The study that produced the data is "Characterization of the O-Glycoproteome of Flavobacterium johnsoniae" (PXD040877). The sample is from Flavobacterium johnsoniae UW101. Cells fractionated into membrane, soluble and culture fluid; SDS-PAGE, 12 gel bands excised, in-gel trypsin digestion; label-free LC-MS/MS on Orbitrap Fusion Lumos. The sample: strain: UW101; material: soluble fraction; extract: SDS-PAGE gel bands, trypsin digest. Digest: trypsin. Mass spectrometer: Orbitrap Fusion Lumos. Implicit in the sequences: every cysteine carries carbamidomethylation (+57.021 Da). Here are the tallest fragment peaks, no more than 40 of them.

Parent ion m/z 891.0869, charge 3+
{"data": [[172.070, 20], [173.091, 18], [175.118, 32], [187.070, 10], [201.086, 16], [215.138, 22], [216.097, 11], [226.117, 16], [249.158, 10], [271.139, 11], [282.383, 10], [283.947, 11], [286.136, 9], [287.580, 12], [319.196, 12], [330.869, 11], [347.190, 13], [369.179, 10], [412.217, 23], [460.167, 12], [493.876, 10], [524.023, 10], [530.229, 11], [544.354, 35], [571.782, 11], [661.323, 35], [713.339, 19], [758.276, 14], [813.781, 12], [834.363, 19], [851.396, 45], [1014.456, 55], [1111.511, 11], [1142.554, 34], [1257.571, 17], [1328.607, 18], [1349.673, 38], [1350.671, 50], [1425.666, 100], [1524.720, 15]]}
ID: IEKDTM(+15.99)GEVQVPADKYW(+3.99)GAQTER (toss-up, 40%); else something unlisted (toss-up, 60%)
Fragment annotation:
175.118  y1
661.323  y6
851.396  y7
1014.456  y8
1142.554  y9
571.782  y9²⁺
1257.571  y10
1328.607  y11
1425.666  y12
713.339  y12²⁺
1524.720  y13
834.363  y7-NH3
215.138  a2
187.070  internal GE
286.136  internal GEV
412.217  internal PADK